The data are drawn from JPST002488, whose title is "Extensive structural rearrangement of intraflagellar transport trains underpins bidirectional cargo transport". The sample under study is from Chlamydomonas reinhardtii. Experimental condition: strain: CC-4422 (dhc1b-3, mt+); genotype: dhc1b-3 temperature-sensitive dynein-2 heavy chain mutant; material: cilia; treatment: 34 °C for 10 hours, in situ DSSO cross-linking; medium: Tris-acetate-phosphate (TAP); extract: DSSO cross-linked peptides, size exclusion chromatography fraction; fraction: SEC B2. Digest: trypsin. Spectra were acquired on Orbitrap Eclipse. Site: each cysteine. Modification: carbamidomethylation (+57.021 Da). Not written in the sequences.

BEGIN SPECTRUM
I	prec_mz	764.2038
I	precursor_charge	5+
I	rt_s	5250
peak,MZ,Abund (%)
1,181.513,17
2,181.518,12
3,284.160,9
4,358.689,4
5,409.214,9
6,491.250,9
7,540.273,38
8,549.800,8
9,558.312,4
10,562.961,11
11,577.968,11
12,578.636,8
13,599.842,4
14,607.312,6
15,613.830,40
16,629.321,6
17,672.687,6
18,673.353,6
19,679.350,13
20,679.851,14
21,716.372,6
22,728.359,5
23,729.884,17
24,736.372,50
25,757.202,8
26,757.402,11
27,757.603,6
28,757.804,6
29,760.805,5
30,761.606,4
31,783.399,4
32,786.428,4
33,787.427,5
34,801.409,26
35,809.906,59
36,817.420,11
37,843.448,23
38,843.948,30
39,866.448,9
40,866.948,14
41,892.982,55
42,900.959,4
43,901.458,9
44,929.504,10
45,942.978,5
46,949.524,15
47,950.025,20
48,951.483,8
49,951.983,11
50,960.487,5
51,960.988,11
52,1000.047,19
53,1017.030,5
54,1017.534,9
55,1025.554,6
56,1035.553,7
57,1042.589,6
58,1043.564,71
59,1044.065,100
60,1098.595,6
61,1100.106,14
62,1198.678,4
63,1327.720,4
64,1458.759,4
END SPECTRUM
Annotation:
m/z 358.689: b6 2+
m/z 409.214: b7 2+
m/z 491.250: b13 3+
m/z 540.273: b14 3+
m/z 549.800: b10 2+
m/z 577.968: b15 3+
m/z 599.842: y11 2+
m/z 613.830: b11 2+
m/z 679.350: b12 2+
m/z 679.851: b12 2+ iso1
m/z 716.372: b6
m/z 729.884: y13 2+
m/z 736.372: b13 2+
m/z 760.805: prec-NH3 5+
m/z 783.399: y7-H2O
m/z 786.428: y14 2+
m/z 801.409: y7
m/z 809.906: b14 2+
m/z 817.420: b7
m/z 843.448: y15 2+
m/z 843.948: y15 2+ iso1
m/z 866.448: b15 2+
m/z 866.948: b15 2+ iso1
m/z 892.982: y16 2+
m/z 900.959: b16-H2O 2+
m/z 901.458: b16-NH3 2+
m/z 929.504: y8
m/z 949.524: y17 2+
m/z 950.025: y17 2+ iso1
m/z 951.483: b17-H2O 2+
m/z 951.983: b17-NH3 2+
m/z 960.487: b17 2+
m/z 1000.047: y18 2+
m/z 1017.030: b18 2+
m/z 1017.534: b18 2+ iso1
m/z 1025.554: y9-NH3
m/z 1042.589: y9
m/z 1043.564: y19 2+
m/z 1044.065: y19 2+ iso1
m/z 1098.595: b10
m/z 1100.106: y20 2+
m/z 1198.678: y11
m/z 1327.720: y12
m/z 1458.759: y13
Sequence: KSYSHITPLAQMNFISTLVNIMEGVLKPENLSNK
Match probability: 99%
Close rivals: none
Molecular formula: C170H278N44O51S2
Calculated mass: 3815.9954 Da
Precursor mass error: -3.3 ppm
Matched intensity: 84%
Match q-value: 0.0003
Measured neutral mass: 3815.983 Da
Order not shown by the fragments: K1-I6, P8-A10, G24-V25, P28-K34